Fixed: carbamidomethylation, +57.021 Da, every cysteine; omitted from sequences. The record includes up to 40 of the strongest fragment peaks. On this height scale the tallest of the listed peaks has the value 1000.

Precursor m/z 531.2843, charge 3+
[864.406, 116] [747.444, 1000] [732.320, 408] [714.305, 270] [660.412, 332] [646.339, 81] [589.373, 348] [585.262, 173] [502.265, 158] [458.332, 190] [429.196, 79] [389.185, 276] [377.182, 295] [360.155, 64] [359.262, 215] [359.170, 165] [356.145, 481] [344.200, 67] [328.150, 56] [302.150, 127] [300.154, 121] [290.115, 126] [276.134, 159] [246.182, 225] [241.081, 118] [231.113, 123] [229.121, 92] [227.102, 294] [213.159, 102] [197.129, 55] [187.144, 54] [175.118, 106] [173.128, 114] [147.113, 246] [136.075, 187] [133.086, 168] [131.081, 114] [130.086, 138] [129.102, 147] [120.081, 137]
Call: QFTPEEISAMVLVK
Confidence: 0.99
Modifications: none | Monoisotopic mass: 1590.8327 Da | Error: -1.0 ppm | Bonds covered: 10 of 13 | Precursor neutral mass: 1590.831 Da | Order not fixed by the main ion series: Q1-F2, P4-E6
Peak annotations: 120.081 imm F; 129.102 y1-H2O; 130.086 y1-NH3; 147.113 y1; 213.159 int(VL); 227.102 int(PE); 246.182 y2; 276.134 b2; 290.115 int(SAM); 328.150 int(TPE); 344.200 int(MVL); 356.145 int(PEE); 359.170 b3-H2O; 359.262 y3; 360.155 b3-NH3; 377.182 b3; 389.185 int(SAMV); 458.332 y4; 585.262 b5-H2O; 589.373 y5; 660.412 y6; 714.305 b6-H2O; 732.320 b6; 747.444 y7

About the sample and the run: Origin (species): Verticillium dahliae JR2. Conditions of this sample: strain: JR2; material: mycelium; medium: simulated xylem medium; time: 2 days; extract: GFP pull-down eluate. Digestion enzyme: trypsin. The experiment used Q Exactive HF as its mass spectrometer. Note that fragments of known charge are reported as if singly charged.